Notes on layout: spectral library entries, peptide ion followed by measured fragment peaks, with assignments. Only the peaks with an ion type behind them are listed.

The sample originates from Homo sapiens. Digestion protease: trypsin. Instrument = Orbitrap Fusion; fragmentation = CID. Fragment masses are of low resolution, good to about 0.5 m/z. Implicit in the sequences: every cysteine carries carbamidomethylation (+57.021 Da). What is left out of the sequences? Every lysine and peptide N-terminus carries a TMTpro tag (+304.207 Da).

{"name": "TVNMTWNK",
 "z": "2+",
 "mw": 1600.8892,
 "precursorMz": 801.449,
 "data": [[406.2,3156,"b1"],[451.3,5239,"y1"],[505.5,2922,"b2"],[548.3,1312,"y2-NH3"],[565.4,7561,"y2"],[566.4,1623,"y2 isotope"],[619.4,3799,"b3"],[750.5,4890,"b4"],[751.5,7248,"y3"],[752.4,1817,"y3 isotope"],[792.2,10000,"parent-H2O++"],[851.5,3714,"b5"],[852.5,5492,"y4"],[983.5,3521,"y5"],[984.6,1312,"y5 isotope"],[1019.5,1729,"b6-H2O"],[1037.5,2360,"b6"],[1097.6,4104,"y6"],[1098.6,2522,"y6 isotope"],[1151.7,5404,"b7"],[1152.6,2054,"b7 isotope"],[1196.6,4673,"y7"],[1197.6,1412,"y7 isotope"]]}
Reliability: high

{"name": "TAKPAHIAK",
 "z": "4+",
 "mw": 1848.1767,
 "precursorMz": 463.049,
 "data": [[387.0,337,"y4++"],[405.8,10000,"b6+++"],[443.4,4370,"b7+++"],[451.3,1537,"y1"],[452.3,424,"y1 isotope"],[455.2,1428,"b3++"],[522.4,4553,"y2"],[523.3,1024,"y2 isotope"],[539.5,4634,"b5++"],[607.9,2487,"b6++"],[635.4,1121,"y3"],[636.4,325,"y3 isotope"]]}
Reliability: high

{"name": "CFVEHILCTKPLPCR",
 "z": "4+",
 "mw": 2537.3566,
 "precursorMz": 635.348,
 "data": [[432.3,824,"y3"],[489.4,10000,"b5++"],[545.9,4778,"b6++"],[567.2,2435,"y11+++"],[588.5,1475,"y7++"],[602.5,2136,"b7++"],[612.5,1223,"b2"],[613.5,573,"b2 isotope"],[642.4,2140,"y5"],[643.5,897,"y5 isotope"],[668.6,4370,"y8++"],[711.6,1145,"b3"],[724.9,6733,"y9++"],[781.6,5020,"y10++"],[840.5,2712,"b4"],[841.6,1173,"b4 isotope"],[850.3,1567,"y11++"],[977.6,386,"b5"]]}
Reliability: high